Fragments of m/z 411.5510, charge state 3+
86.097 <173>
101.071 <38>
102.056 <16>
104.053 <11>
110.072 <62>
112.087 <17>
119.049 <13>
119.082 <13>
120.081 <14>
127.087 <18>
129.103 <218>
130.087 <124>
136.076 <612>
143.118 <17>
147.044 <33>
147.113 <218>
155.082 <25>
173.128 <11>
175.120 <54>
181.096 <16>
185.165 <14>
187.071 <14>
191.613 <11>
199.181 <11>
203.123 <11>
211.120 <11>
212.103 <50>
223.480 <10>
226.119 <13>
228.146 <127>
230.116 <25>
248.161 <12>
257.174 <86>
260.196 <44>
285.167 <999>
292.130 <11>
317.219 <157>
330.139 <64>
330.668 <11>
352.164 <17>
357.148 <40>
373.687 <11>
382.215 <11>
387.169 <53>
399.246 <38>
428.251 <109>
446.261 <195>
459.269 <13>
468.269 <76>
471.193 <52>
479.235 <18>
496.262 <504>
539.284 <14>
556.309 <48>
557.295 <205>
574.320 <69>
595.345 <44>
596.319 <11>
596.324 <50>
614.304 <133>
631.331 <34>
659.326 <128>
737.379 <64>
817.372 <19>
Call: RAGPNYQEGLK (99%)
Mods: none | Calculated monoisotopic mass: 1231.6309 Da | Precursor neutral mass: 1231.631 Da | Residues whose order the peaks leave open: R1-A2
Matched peaks:
86.097 <173> "imm(L/I)"
101.071 <38> "imm(Q)"
102.056 <16> "imm(E)"
104.053 <11> "none"
110.072 <62> "none"
112.087 <17> "imm(R-NH3)"
119.049 <13> "none"
119.082 <13> "none"
120.081 <14> "none"
127.087 <18> "internal GP-CO"
129.103 <218> "y1-H2O"
130.087 <124> "y1-NH3"
136.076 <612> "imm(Y)"
143.118 <17> "none"
147.044 <33> "none"
147.113 <218> "y1"
155.082 <25> "internal GP"
173.128 <11> "none"
175.120 <54> "none"
181.096 <16> "none"
185.165 <14> "none"
187.071 <14> "internal EG"
191.613 <11> "b4++"
199.181 <11> "none"
203.123 <11> "none"
211.120 <11> "b2-NH3"
212.103 <50> "internal PN"
223.480 <10> "none"
226.119 <13> "internal AGP"
228.146 <127> "b2"
230.116 <25> "none"
248.161 <12> "none"
257.174 <86> "a3"
260.196 <44> "y2"
285.167 <999> "b3"
292.130 <11> "internal YQ"
317.219 <157> "y3"
330.139 <64> "none"
330.668 <11> "none"
352.164 <17> "none"
357.148 <40> "none"
373.687 <11> "none"
382.215 <11> "b4"
387.169 <53> "none"
399.246 <38> "none"
428.251 <109> "y4-H2O"
446.261 <195> "y4"
459.269 <13> "none"
468.269 <76> "a5"
471.193 <52> "none"
479.235 <18> "b5-NH3"
496.262 <504> "b5"
539.284 <14> "none"
556.309 <48> "y5-H2O"
557.295 <205> "y5-NH3"
574.320 <69> "y5"
595.345 <44> "none"
596.319 <11> "none"
596.324 <50> "none"
614.304 <133> "none"
631.331 <34> "a6"
659.326 <128> "b6"
737.379 <64> "y6"
817.372 <19> "none"

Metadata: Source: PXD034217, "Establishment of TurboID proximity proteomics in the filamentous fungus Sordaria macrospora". The sample was sourced from Sordaria macrospora. Enzymatic digestion was performed using trypsin. The data come from Q Exactive HF. Peaks come from MaxQuant's processed lists, in which most multiply charged fragments are given as 1+.